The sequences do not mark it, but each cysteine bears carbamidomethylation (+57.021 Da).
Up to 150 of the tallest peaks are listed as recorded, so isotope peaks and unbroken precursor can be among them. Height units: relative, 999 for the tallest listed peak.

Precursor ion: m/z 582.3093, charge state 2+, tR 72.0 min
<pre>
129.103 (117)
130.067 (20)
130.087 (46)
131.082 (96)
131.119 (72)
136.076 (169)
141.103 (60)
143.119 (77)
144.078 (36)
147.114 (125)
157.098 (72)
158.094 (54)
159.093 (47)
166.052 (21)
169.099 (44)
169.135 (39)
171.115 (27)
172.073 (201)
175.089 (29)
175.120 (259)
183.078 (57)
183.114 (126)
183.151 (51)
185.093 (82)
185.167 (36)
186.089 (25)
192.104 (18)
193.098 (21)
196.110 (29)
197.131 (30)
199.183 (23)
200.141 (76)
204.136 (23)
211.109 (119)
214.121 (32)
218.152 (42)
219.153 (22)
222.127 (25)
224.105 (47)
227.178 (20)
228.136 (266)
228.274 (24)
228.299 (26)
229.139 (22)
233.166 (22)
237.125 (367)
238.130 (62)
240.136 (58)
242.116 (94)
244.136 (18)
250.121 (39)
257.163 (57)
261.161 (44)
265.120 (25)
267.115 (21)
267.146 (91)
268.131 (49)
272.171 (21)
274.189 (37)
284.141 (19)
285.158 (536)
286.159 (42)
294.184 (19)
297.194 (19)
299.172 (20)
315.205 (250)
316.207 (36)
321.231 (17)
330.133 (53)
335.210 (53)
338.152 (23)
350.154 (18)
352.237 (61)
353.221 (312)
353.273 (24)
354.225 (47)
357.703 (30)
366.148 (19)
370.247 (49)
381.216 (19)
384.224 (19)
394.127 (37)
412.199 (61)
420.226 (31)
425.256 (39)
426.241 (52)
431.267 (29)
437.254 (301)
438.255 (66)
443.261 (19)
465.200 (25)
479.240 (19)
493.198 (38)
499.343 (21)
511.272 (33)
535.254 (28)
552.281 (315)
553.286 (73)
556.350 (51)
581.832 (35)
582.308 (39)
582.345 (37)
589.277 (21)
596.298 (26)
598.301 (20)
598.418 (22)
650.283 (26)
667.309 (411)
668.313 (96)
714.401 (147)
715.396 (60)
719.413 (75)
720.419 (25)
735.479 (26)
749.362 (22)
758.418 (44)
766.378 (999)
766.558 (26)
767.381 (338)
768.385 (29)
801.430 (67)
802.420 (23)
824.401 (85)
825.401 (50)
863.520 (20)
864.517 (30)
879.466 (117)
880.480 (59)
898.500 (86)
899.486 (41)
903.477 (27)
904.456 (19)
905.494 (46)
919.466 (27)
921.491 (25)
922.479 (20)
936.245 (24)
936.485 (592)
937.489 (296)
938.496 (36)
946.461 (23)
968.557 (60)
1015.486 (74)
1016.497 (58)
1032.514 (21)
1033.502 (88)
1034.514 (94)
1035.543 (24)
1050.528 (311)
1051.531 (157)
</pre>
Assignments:
| m/z | ion |
|---|---|
| 175.120 | y1+ |
| 274.189 | y2+ |
| 437.254 | y3+ |
| 552.281 | y4+ |
| 667.309 | y5+ |
| 766.378 | y6+ |
| 879.466 | y7+ |
| 936.485 | y8+ |
| 1050.528 | y9+ |
| 228.136 | b2+ |
| 285.158 | b3+ |
| 158.094 | y1-NH3+ |
| 420.226 | y3-NH3+ |
| 535.254 | y4-NH3+ |
| 650.283 | y5-NH3+ |
| 919.466 | y8-NH3+ |
| 1032.514 | y9-H2O+ |
| 1033.502 | y9-NH3+ |
| 211.109 | b2-NH3+ |
| 267.146 | b3-H2O+ |
| 268.131 | b3-NH3+ |
| 381.216 | b4-NH3+ |
| 200.141 | a2+ |
| 257.163 | a3+ |
| 582.308 | prec++ |
| 143.119 | GI-CO internal |
| 144.078 | NG-CO internal |
| 171.115 | GI internal |
| 172.073 | NG internal |
| 330.133 | VDD internal |
| 384.224 | NGIV internal |
| 394.127 | DDY internal |
| 493.198 | VDDY internal |
| 136.076 | immonium Y |
| 229.139 | b2+ iso1 |
| 286.159 | b3+ iso1 |
| 438.255 | y3+ iso1 |
| 553.286 | y4+ iso1 |
| 668.313 | y5+ iso1 |
| 767.381 | y6+ iso1 |
| 768.385 | y6+ iso2 |
| 937.489 | y8+ iso1 |
| 938.496 | y8+ iso2 |
| 1034.514 | y9-NH3+ iso1 |
| 1051.531 | y9+ iso1 |
Peptide candidates:
  INGIVDDYVR 0.99
Modified residues: none
Calculated mass: 1162.5982 Da
Precursor mass error: +5.0 ppm
Intensity explained: 57%
Bond coverage: 9 of 9
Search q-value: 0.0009
Protein match: Ecdysteroid 22-phosphate (eck, Q0PCR8)
Location: 373-382
Observed mass: 1162.604 Da

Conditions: The sample was prepared from Bombyx mori. Recorded for this sample: material: whole animal; time: egg, freshly laid (white); stage: egg. Digestion enzyme: trypsin. Spectra were acquired by HCD fragmentation; the instrument was Orbitrap Exploris 480.